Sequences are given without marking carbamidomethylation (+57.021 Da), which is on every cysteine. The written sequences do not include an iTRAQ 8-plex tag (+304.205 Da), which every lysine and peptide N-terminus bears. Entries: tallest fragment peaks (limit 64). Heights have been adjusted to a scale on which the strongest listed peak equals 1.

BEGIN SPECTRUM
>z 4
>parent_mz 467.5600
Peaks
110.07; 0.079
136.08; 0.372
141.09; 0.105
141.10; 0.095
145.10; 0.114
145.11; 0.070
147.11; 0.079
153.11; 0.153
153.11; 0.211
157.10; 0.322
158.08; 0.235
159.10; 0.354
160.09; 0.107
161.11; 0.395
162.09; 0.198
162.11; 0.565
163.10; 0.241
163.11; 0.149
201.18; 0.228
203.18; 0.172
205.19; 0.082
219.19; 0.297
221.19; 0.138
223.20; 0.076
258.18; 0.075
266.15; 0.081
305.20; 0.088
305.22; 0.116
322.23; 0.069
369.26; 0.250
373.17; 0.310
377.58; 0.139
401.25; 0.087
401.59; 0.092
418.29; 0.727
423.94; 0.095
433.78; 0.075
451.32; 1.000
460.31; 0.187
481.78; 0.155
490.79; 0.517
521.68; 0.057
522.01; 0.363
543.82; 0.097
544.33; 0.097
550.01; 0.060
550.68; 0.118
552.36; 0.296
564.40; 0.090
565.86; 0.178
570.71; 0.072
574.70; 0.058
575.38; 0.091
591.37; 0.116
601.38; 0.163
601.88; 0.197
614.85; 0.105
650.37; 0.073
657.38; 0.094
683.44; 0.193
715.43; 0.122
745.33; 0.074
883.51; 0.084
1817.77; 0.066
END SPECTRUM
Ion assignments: none
Candidate: unknown
Observed mass: 1866.211 Da

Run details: Derived from Phaeodactylum tricornutum. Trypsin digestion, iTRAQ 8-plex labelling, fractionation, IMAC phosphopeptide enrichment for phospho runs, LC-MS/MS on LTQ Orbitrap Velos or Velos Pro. The peptides were measured on LTQ Orbitrap Velos.